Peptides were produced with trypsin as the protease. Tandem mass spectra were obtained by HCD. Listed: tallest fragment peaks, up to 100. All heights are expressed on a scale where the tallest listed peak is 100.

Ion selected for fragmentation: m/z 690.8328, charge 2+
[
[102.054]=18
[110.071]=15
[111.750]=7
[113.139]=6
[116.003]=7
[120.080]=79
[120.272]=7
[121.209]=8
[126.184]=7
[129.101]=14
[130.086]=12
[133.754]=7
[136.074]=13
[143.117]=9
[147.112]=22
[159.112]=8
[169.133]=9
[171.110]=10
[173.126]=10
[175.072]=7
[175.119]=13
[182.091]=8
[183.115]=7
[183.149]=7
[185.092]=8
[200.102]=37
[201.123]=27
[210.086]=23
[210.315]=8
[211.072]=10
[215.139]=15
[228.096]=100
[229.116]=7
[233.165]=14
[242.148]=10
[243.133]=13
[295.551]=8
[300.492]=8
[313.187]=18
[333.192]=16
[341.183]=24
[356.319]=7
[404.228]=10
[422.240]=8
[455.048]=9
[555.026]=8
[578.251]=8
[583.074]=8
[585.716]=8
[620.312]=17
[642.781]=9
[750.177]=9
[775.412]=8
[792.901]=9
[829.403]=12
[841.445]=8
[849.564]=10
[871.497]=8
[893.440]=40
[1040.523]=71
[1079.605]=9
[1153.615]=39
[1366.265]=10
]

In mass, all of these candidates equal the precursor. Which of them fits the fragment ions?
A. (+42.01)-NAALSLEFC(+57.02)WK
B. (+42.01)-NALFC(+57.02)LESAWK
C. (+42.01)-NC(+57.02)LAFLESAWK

B
Count the b and y ions that match: 3 for A, 6 for B and 4 for C.

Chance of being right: 0.99
Assignments:
m/z 147.112: y1
m/z 333.192: y2
m/z 404.228: y3
m/z 620.312: y5
m/z 228.096: b2
m/z 341.183: b3
m/z 129.101: y1-H2O
m/z 130.086: y1-NH3
m/z 210.086: b2-H2O
m/z 211.072: b2-NH3
m/z 200.102: a2
m/z 313.187: a3
m/z 102.054: immonium E
m/z 120.080: immonium F